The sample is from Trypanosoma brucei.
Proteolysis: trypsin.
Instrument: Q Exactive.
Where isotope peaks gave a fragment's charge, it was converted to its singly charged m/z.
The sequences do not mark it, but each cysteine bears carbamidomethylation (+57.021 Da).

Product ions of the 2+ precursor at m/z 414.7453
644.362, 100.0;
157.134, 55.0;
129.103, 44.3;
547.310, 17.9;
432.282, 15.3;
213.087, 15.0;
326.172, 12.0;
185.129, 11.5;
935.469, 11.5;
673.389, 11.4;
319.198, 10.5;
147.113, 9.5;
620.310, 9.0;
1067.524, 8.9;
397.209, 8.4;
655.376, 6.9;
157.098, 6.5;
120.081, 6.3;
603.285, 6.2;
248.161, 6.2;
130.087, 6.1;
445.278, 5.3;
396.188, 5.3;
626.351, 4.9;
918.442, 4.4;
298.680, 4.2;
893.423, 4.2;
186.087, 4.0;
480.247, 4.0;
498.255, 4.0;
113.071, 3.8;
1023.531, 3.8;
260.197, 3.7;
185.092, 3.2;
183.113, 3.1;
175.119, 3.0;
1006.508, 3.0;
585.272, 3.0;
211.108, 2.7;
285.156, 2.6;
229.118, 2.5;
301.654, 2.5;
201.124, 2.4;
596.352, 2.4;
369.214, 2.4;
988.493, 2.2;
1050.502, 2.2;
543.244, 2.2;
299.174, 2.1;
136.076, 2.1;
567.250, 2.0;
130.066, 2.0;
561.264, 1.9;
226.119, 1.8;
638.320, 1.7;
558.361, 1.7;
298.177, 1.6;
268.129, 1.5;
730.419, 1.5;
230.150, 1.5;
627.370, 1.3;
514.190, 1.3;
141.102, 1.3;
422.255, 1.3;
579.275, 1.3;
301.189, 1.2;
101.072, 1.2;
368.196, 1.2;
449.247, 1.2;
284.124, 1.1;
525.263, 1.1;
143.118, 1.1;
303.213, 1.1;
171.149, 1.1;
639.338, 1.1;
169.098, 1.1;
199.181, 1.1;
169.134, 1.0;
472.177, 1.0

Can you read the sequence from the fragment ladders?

The precursor ion (m/z 414.7453, charge 2+) has a neutral mass of 827.476 Da.

From a start of water plus a proton (19.018), the y ions read from the C-terminal end:
y1 147.113: +128.095 = K
y2 248.161: +101.048 = T
y3 319.198: +71.037 = A
y4 432.282: +113.084 = L/I
y5 547.310: +115.028 = D
y6 644.362: +97.052 = P
Between the last y ion and the whole peptide (MH+): 184.12 = possibly A + L/I (order not shown)

b fragments, read from the N-terminus, starting with one proton (1.007):
b2 185.129: +184.122 = possibly A + L/I (order not shown)
b4 397.209: +212.080 = possibly D + P (order not shown)

Combined: {184.122}PDLATK. These steps give only the mass of each gap. L is written for L/I.

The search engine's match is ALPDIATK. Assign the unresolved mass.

The gap of 184.122 is AL, calculated 184.121.
Its calculated mass is 827.475 Da, and the precursor gives 827.476.

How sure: 99%
Fragment ions: 129.103 y1-H2O; 130.087 y1-NH3; 147.113 y1; 157.134 a2; 185.092 int(PD-CO); 185.129 b2; 201.124 int(DI-CO); 213.087 int(PD); 229.118 int(DI); 230.150 y2-H2O; 248.161 y2; 301.189 y3-H2O; 319.198 y3; 326.172 int(LPD); 369.214 a4; 397.209 b4; 432.282 y4; 498.255 int(PDIAT); 547.310 y5; 626.351 y6-H2O; 644.362 y6